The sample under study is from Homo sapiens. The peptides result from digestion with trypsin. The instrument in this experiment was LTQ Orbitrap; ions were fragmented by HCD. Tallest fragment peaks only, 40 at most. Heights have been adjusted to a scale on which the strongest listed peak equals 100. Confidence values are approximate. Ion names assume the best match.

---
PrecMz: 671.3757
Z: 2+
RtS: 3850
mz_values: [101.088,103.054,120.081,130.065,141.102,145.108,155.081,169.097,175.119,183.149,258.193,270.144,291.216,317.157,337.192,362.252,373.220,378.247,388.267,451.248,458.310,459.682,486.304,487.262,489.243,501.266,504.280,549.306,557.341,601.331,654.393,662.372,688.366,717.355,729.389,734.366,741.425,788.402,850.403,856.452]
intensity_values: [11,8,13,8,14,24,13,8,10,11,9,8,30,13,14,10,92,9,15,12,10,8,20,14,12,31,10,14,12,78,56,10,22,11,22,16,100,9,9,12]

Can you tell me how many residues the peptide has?
Peptide length = 11 residues.

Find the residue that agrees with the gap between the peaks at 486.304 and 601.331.
The two peaks differ by 115.027; this matches aspartate (D), residue mass 115.027.

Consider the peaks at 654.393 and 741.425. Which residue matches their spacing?
The separation is 87.032, consistent with serine (S) at residue mass 87.032.

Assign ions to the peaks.
mz,ion
175.119,y1
557.341,y5
654.393,y6
741.425,y7
856.452,y8
258.193,b1
373.220,b2
486.304,b3
601.331,b4
688.366,b5
458.310,a3
662.372,precursor-H2O++
145.108,intact tag

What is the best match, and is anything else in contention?
[iTRAQ4plex]-LDIDSPPITAR 0.99